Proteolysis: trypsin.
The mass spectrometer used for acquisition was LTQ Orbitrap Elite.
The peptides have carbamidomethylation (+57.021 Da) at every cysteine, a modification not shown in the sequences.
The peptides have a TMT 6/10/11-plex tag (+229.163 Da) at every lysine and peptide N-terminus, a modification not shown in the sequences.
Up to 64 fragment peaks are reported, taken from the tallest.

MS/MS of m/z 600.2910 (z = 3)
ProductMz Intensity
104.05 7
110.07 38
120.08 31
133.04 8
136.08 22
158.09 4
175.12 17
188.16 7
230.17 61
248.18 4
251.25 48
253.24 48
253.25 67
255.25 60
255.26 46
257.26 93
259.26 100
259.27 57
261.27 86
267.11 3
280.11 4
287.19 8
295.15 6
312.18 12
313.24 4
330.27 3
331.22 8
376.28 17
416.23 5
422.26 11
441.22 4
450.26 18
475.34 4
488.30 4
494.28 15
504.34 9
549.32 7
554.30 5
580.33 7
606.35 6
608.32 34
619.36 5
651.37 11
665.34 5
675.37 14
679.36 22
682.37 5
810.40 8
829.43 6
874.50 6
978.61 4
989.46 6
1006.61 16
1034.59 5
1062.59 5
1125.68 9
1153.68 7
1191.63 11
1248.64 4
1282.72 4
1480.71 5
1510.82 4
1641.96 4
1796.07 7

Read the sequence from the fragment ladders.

The neutral mass of the precursor (m/z 600.2910, 3+) is 1797.851 Da.

y series, C-terminal end first, starting from the mass of water plus a proton (19.018):
y1 175.12: +156.10 = R
y2 312.18: +137.06 = H
y3 441.22: +129.04 = E
y4 554.30: +113.08 = L/I
y5 682.37: +128.07 = Q
y6 829.43: +147.06 = F
y7 989.46: +160.03 = C(+57.02)
Whole peptide (MH+) minus the last y ion: 809.40 = a gap (residues unknown)

b ions in order from the N-terminus, measured from a proton (1.007):
b1 331.22: +330.21 = T with the terminal +229.16
b2 494.28: +163.06 = Y
b3 608.32: +114.04 = N
b4 679.36: +71.04 = A
b5 810.40: +131.04 = M

Result: TYNAMCFQLEHR, 1797.849 Da (calculated). Telling L from I takes more than these masses.

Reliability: firm
Peak annotations: imm M = 104.05, imm H = 110.07, imm F = 120.08, imm C(cam) = 133.04, imm Y = 136.08, y1-NH3 = 158.09, y1 = 175.12, intact tag = 230.17, y2-NH3 = 295.15, y2 = 312.18, b1 = 331.22, y3 = 441.22, b2 = 494.28, y4 = 554.30, a3 = 580.33, b3 = 608.32, a4 = 651.37, y5-NH3 = 665.34, b4 = 679.36, y5 = 682.37, b5 = 810.40, y6 = 829.43, y7 = 989.46